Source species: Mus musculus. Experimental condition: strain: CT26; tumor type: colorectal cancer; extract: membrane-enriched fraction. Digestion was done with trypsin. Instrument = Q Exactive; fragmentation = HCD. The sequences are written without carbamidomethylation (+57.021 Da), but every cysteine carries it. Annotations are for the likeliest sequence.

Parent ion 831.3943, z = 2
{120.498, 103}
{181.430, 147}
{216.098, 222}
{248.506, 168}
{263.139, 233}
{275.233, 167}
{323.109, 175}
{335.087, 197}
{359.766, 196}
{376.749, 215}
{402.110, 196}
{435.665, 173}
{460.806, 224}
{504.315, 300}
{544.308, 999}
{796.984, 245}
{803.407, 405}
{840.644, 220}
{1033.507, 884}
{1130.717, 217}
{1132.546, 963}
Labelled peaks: y6 544.308, y9 803.407, b2 216.098
Likeliest peptide: SQQDAVTEGAMPAATGK
Est. probability: 90%
Not ruled out: n/a
Mods: none
Source protein: Myb-binding protein 1A (Mybbp1a, Q7TPV4)
Species: Mus musculus
Measured neutral mass: 1660.774 Da
Cleavage: one end was not made by the enzyme